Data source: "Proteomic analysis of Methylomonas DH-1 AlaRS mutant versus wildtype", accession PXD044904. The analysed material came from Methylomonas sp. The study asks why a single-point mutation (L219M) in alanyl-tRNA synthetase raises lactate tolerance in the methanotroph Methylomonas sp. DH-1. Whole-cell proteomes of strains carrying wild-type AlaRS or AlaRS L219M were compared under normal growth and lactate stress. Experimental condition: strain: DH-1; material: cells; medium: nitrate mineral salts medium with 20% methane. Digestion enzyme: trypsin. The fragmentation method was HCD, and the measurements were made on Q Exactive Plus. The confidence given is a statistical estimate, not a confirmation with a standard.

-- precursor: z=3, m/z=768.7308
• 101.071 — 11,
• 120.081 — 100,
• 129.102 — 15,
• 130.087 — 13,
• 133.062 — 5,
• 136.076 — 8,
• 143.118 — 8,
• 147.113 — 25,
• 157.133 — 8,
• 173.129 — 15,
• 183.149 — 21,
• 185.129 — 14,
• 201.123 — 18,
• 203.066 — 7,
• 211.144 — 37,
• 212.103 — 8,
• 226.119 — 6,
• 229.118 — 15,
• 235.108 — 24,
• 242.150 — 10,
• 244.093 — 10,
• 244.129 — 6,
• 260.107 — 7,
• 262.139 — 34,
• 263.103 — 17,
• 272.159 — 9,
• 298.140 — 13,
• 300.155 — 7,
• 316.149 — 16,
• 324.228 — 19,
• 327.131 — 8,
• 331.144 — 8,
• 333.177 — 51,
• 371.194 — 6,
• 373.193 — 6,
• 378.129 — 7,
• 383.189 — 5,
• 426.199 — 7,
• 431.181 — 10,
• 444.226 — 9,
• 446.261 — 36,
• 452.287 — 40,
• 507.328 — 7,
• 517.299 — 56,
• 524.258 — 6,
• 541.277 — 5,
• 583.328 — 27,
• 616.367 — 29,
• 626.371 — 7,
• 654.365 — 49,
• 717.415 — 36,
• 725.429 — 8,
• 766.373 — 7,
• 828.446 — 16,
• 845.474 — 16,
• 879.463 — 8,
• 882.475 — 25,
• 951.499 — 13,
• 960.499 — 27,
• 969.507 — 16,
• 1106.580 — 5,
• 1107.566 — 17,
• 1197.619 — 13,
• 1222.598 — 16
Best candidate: PLIQMALDSLDFDQTVALADK
Chance of being right: 99%
Error: -0.6 ppm; Precursor neutral mass: 2303.171 Da
Assigned peaks:
• 101.071 — 11 Imm-Q,
• 120.081 — 100 Imm-F,
• 129.102 — 15 y1-H2O,
• 130.087 — 13 y1-NH3,
• 133.062 — 5 ?,
• 136.076 — 8 ?,
• 143.118 — 8 ?,
• 147.113 — 25 y1,
• 157.133 — 8 int. AL-CO,
• 173.129 — 15 int. SL-CO,
• 183.149 — 21 a2,
• 185.129 — 14 int. AL,
• 201.123 — 18 int. SL,
• 203.066 — 7 int. DS,
• 211.144 — 37 b2,
• 212.103 — 8 ?,
• 226.119 — 6 ?,
• 229.118 — 15 int. LD,
• 235.108 — 24 int. DF-CO,
• 242.150 — 10 int. IQ,
• 244.093 — 10 int. DQ,
• 244.129 — 6 y2-H2O,
• 260.107 — 7 int. QM,
• 262.139 — 34 y2,
• 263.103 — 17 int. DF,
• 272.159 — 9 int. TVA,
• 298.140 — 13 ?,
• 300.155 — 7 int. ALD,
• 316.149 — 16 y3-NH3,
• 324.228 — 19 b3,
• 327.131 — 8 ?,
• 331.144 — 8 int. QMA,
• 333.177 — 51 y3,
• 371.194 — 6 int. ALAD,
• 373.193 — 6 int. IQM,
• 378.129 — 7 int. DFD,
• 383.189 — 5 ?,
• 426.199 — 7 ?,
• 431.181 — 10 int. DSLD,
• 444.226 — 9 int. IQMA,
• 446.261 — 36 y4,
• 452.287 — 40 b4,
• 507.328 — 7 ?,
• 517.299 — 56 y5,
• 524.258 — 6 ?,
• 541.277 — 5 ?,
• 583.328 — 27 b5,
• 616.367 — 29 y6,
• 626.371 — 7 a6,
• 654.365 — 49 b6,
• 717.415 — 36 y7,
• 725.429 — 8 ?,
• 766.373 — 7 ?,
• 828.446 — 16 y8-NH3,
• 845.474 — 16 y8,
• 879.463 — 8 ?,
• 882.475 — 25 b8,
• 951.499 — 13 b9-H2O,
• 960.499 — 27 y9,
• 969.507 — 16 b9,
• 1106.580 — 5 ?,
• 1107.566 — 17 y10,
• 1197.619 — 13 b11,
• 1222.598 — 16 y11